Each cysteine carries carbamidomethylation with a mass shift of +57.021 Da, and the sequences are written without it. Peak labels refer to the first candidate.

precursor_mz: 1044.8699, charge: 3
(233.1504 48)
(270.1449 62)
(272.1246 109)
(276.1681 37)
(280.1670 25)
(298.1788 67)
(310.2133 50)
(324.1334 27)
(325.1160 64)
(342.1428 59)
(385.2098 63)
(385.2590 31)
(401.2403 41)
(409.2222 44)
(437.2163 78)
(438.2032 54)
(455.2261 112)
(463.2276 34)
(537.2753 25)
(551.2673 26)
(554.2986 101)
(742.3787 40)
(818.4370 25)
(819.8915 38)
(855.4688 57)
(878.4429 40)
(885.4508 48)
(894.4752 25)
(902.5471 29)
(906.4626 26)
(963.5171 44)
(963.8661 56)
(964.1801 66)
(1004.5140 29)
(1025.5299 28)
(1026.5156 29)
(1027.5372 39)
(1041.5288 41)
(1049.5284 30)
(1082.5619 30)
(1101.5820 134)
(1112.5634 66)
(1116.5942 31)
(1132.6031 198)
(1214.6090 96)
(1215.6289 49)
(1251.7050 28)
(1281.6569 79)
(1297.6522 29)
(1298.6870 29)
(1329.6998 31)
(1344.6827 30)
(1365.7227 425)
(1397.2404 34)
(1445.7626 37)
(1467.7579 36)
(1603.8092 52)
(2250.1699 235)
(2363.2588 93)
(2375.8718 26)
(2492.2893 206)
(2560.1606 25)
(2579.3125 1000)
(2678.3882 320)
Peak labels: y2 = 276.1681; internal SPL-H2O = 280.1670; internal SPL = 298.1788; internal PLV = 310.2133; b3-H2O = 324.1334; b3-NH3 = 325.1160; b3 = 342.1428; b4-H2O = 437.2163; b4-NH3 = 438.2032; b4 = 455.2261; b5-NH3 = 537.2753; b5 = 554.2986; y6 = 742.3787; y7 = 855.4688; y17-H2O++ = 885.4508; y17++ = 894.4752; y27+++ = 963.5171; y19++ = 1025.5299; y9 = 1041.5288; y10 = 1112.5634; y21-H2O++ = 1116.5942; y24-NH3++ = 1281.6569; y13 = 1365.7227; y15 = 1603.8092; y21 = 2250.1699; y22 = 2363.2588; y23 = 2492.2893; y24 = 2579.3125; y25 = 2678.3882
Interpretation: (carb)-NSPLVSELSLFDIAHTPGVAADLSHIETR [possible]
Observed mass: 3131.588 Da

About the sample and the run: The sample material stems from Danio rerio. Experimental condition: material: regenerating mandible tissue. Proteins were digested with trypsin. The spectra were recorded on Q Exactive HF. Note that fragments of known charge are reported as if singly charged.